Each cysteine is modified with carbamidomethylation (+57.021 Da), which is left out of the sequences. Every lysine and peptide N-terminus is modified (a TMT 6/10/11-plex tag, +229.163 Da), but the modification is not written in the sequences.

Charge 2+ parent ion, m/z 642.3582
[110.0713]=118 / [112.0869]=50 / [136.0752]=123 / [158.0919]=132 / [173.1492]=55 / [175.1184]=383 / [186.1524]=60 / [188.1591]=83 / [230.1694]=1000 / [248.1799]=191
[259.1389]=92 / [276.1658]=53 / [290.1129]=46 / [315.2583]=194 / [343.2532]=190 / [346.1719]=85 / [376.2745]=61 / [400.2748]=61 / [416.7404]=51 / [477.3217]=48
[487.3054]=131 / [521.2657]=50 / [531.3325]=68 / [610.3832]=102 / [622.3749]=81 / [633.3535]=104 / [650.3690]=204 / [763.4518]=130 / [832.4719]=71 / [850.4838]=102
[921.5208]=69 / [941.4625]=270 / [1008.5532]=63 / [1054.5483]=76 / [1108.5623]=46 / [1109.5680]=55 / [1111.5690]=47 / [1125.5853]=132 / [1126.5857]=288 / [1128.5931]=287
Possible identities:
#1 IGSYLSASTR (99%)
Elemental formula: C53[13C]4H95N14[15N]O18 | Precursor error: -5.1 ppm | Backbone bonds with an ion: 9 of 9 | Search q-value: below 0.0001 | Protein's organism: Mus musculus | Observed mass: 1282.702 Da
Labelled peaks: 112.09 [imm R-NH3]; 136.08 [imm Y]; 158.09 [y1-NH3]; 175.12 [y1]; 230.17 [whole tag]; 259.14 [y2-NH3]; 276.17 [y2]; 315.26 [a1]; 343.25 [b1]; 346.17 [y3-NH3]; 400.27 [b2]; 487.31 [b3]; 521.27 [y5]; 622.37 [a4]; 633.35 [precursor-H2O^2]; 650.37 [b4]; 763.45 [b5]; 832.47 [b6-H2O]; 850.48 [b6]; 921.52 [b7]; 941.46 [y9]; 1008.55 [b8]

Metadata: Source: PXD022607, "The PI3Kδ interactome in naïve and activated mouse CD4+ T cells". Species sampled: Mus musculus. The sample: material: CD4+ T cell blasts; extract: streptavidin affinity purification; mixed: p110δ-AviTag vs control pull-down, unstimulated vs TCR-stimulated. The digestion used trypsin. Data were collected with HCD fragmentation on Q Exactive Plus.